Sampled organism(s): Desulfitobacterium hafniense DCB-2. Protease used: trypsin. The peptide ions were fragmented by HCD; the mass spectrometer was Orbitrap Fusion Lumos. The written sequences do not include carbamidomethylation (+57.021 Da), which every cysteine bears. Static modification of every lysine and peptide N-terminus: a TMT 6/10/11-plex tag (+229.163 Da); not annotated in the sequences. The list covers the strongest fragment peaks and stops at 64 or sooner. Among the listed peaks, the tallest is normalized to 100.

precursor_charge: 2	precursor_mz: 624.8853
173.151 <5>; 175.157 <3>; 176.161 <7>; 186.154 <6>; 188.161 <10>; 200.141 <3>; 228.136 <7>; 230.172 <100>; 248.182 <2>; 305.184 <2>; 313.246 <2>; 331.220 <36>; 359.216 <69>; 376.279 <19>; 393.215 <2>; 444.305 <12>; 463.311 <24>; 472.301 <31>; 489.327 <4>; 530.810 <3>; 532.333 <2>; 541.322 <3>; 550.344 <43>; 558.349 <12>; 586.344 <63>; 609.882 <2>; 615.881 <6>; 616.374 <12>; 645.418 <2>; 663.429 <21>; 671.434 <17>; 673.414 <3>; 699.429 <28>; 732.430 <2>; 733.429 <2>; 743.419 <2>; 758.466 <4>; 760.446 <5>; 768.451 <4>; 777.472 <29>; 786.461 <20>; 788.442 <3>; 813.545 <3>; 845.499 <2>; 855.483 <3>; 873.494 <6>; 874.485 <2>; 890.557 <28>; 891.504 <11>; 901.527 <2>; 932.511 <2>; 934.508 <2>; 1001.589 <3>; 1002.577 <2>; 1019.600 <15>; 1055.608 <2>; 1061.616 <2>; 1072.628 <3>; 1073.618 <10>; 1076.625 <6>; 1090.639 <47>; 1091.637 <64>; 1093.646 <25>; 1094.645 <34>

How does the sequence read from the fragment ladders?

Converting the precursor at m/z 624.8853 (2+) to neutral mass gives 1247.756 Da.

Take water plus a proton (19.018) as the start and read the y series from the C-terminus:
y1 376.279: +357.261 = K(+229.16)
y2 463.311: +87.032 = S
y3 550.344: +87.033 = S
y4 663.429: +113.085 = L/I
y5 777.472: +114.043 = N
y6 890.557: +113.085 = L/I
MH+ exceeds the last y ion by 358.21, corresponding to E with the terminal +229.16

b series (read from the N-terminus; start 1.007, a proton):
b1 359.216: +358.209 = E with the terminal +229.16
b2 472.301: +113.085 = L/I
b3 586.344: +114.043 = N
b4 699.429: +113.085 = L/I
b5 786.461: +87.032 = S
b6 873.494: +87.033 = S
The last b ion falls 357.26 short of MH+ minus water, which corresponds to K(+229.16)

So the match is ELNLSSK, and its mass works out to 1247.749 Da. These steps cannot tell L from I.

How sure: high
Labelled peaks:
ion	m/z
whole tag	230.172
b1	359.216
b3	586.344
y3	550.344
a1	331.220
b2	472.301
y5	777.472
y6	890.557
b4	699.429
y2	463.311
y4	663.429
b5	786.461
y1	376.279
a4	671.434
prec-NH3^2	616.374
a2	444.305
a3	558.349
int(LN)	228.136
b6	873.494
prec-H2O^2	615.881
y5-NH3	760.446
a5	758.466
b5-H2O	768.451
b6-H2O	855.483
int(LN-CO)	200.141
a6	845.499
y3-H2O	532.333
y4-H2O	645.418